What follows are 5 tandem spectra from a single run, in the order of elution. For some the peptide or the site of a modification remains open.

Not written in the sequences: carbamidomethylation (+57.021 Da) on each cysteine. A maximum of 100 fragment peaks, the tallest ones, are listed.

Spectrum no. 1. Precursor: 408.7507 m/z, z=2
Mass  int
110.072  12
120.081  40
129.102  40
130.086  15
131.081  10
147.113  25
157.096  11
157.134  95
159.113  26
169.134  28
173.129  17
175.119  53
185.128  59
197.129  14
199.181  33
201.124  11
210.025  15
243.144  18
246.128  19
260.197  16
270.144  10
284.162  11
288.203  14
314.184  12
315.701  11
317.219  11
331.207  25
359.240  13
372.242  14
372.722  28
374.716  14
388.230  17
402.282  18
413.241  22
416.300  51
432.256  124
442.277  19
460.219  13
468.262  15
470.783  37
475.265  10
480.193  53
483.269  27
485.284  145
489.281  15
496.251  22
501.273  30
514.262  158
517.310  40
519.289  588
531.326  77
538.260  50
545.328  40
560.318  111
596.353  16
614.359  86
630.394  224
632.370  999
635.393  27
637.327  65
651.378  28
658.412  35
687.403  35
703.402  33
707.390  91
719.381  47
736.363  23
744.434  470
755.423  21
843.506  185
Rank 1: AILSERK, probability 0.40; else none of these, probability 0.60
Neutral mass: 815.487 Da
Explained peaks: {"y1-H2O": 129.102, "y1-NH3": 130.086, "y1": 147.113, "a2": 157.134, "internal-LS-CO": 173.129, "b2": 185.128, "internal-LS": 201.124, "y3": 432.256, "y4-H2O": 501.273, "y4": 519.289, "y5-H2O": 614.359, "y5": 632.370}

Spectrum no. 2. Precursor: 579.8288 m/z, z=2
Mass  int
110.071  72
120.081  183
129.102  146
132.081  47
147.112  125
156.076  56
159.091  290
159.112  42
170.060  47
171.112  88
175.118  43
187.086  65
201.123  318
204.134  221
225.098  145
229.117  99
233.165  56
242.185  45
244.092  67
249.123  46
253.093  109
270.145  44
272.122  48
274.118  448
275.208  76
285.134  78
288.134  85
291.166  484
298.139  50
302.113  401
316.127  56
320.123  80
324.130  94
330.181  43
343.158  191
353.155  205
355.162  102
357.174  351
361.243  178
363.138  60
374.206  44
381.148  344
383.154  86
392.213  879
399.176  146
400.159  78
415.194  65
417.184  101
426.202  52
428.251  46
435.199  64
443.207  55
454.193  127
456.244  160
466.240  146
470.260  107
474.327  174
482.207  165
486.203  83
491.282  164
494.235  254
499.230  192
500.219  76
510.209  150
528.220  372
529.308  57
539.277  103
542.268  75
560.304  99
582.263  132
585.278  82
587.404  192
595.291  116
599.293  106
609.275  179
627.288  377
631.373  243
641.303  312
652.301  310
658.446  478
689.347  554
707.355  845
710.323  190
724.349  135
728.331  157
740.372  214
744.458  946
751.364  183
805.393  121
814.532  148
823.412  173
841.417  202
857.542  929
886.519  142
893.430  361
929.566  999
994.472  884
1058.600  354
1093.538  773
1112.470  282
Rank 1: DWIIDQIKK, probability 0.65; else none of these, probability 0.35
Neutral mass: 1157.643 Da
Explained peaks: {"y1-H2O": 129.102, "y1": 147.112, "Imm-W": 159.091, "a2": 274.118, "y2": 275.208, "b2": 302.113, "b3": 415.194, "y5": 631.373, "y6": 744.458, "y7": 857.542}

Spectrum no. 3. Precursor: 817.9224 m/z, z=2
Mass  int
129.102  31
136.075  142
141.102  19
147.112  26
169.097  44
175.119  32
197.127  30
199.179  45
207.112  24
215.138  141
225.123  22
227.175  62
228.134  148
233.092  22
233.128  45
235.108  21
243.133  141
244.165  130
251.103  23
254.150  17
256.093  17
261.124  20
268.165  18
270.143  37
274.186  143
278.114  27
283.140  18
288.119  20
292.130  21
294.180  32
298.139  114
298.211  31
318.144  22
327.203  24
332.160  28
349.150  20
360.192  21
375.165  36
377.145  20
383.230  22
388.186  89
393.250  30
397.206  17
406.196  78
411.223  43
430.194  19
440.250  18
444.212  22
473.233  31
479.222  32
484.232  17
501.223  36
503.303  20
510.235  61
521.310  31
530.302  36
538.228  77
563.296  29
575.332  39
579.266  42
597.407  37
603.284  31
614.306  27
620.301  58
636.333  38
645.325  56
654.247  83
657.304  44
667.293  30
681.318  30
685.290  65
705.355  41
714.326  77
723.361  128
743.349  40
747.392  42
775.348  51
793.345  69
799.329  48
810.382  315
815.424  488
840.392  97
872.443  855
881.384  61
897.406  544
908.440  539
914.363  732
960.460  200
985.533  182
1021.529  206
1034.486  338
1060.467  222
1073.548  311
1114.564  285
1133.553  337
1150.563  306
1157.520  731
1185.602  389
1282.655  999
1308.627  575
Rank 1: no peptide assigned
Neutral mass: 1633.830 Da

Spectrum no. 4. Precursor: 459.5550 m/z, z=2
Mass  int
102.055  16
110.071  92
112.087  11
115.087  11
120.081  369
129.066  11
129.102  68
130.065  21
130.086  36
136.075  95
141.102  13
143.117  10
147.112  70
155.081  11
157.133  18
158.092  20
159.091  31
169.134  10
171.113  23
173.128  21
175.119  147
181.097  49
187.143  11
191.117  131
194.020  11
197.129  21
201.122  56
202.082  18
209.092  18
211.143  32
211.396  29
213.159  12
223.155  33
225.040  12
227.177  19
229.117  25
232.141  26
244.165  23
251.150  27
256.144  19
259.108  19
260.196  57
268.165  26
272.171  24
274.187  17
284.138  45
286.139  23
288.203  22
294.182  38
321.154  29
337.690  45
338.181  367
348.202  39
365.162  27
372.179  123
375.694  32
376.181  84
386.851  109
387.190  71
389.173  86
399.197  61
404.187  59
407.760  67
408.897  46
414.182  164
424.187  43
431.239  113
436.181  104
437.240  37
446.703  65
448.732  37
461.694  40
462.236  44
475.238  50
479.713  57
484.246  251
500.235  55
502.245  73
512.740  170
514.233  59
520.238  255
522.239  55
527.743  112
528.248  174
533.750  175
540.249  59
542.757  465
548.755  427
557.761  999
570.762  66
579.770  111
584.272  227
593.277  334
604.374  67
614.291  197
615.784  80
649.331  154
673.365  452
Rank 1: no reliable match
Neutral mass: 917.095 Da

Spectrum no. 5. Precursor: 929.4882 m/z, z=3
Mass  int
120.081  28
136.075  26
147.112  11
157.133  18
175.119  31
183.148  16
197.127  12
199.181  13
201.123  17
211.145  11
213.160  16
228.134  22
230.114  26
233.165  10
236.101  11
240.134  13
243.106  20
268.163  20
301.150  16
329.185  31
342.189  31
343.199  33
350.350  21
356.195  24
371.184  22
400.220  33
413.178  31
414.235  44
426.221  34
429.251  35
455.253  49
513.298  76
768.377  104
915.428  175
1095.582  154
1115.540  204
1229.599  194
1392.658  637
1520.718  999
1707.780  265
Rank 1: AITGAVLVGGGAIWGAYNSLFNVEGGHR, probability 0.90
Modifications: none; Chemical formula: C126H192N36O36; Precursor error: +4.6 ppm; Explained intensity: 77%; Neutral mass: 2785.443 Da; Order not fixed by the main ion series: A1-G4, L7-W14, G15-A16, S19-L20, N22-E24, G25-H27
Explained peaks: {"Imm-F": 120.081, "Imm-Y": 136.075, "a2": 157.133, "y1": 175.119, "internal-SL": 201.123, "internal-VL": 213.160, "internal-GAV": 228.134, "internal-TGA": 230.114, "internal-GGGA": 243.106, "b3-H2O": 268.163, "b4": 343.199, "b5": 414.235, "y4": 426.221, "b6": 513.298, "y7": 768.377, "y8": 915.428, "y10": 1115.540, "y11": 1229.599, "y12": 1392.658, "y14": 1520.718}

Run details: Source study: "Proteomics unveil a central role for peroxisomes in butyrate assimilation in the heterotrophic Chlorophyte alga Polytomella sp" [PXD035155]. Taxonomy: Polytomella sp. SAG 198.80. The study asks which metabolic pathways let the non-photosynthetic green alga Polytomella sp. assimilate butyrate, a volatile fatty acid found in dark fermentation effluents. Cells were grown on acetate or butyrate at 1 gC/L, sampled in exponential phase and compared by label-free quantitative proteomics, with three biological replicates per carbon source. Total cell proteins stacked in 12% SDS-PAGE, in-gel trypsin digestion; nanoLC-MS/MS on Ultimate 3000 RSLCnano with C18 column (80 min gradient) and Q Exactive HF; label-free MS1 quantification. Conditions of this sample: strain: SAG 198.80; material: cells; medium: HBP medium with butyrate (1 gC/L); time: exponential growth phase. Digestion protease: trypsin. For these measurements the instrument was Q Exactive HF.